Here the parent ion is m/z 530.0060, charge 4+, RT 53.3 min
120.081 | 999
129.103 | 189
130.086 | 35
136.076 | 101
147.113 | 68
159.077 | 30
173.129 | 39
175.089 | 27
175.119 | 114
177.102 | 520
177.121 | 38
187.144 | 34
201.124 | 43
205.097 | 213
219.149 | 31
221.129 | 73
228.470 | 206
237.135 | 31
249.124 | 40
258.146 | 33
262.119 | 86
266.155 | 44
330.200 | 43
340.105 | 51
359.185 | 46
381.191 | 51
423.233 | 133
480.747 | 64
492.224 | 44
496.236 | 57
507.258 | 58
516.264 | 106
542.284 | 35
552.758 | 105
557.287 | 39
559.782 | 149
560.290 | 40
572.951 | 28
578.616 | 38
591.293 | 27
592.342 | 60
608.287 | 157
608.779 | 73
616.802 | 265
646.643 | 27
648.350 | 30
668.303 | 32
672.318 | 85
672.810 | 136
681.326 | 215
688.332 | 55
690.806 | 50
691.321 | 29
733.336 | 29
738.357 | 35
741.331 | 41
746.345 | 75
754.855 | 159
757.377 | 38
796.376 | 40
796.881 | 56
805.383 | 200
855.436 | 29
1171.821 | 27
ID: GFGFVTFENSADADRAREK (confidence 0.99)
Modifications: none
Molecular formula: C92H137N27O31
Monoisotopic mass: 2115.9974 Da
Precursor error: -1.2 ppm
Intensity explained: 72%
Assignments: immonium F = 120.08, a2 = 177.10, y11 2+ = 616.80, y12 2+ = 681.33, b2 = 205.10, y14 2+ = 805.38, y1-H2O = 129.10, y13 2+ = 754.86, y11-NH3 2+ = 608.29, y10 2+ = 559.78, y12-NH3 2+ = 672.81, y7 2+ = 423.23, y9 2+ = 516.26, b3 = 262.12, y12-H2O 2+ = 672.32, y13-NH3 2+ = 746.35, internal TF-CO = 221.13, y1 = 147.11, y8 2+ = 480.75, y9-H2O 2+ = 507.26, y14-H2O 2+ 13C = 796.88, internal VT = 201.12, y5 2+ = 330.20, internal TF = 249.12, y14-H2O 2+ = 796.38, internal VT-CO = 173.13, y1-NH3 = 130.09, b7-H2O = 738.36, y2-H2O = 258.15, internal SA = 159.08, b6-H2O = 591.29

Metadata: Sample organism: Homo sapiens. Conditions of this sample: strain: HEK-293T; material: nuclear extract; extract: mNeonGreen-Trap immunoprecipitation. Proteins were proteolysed with trypsin. The peptide ions were fragmented by HCD; the mass spectrometer was Orbitrap Exploris 480.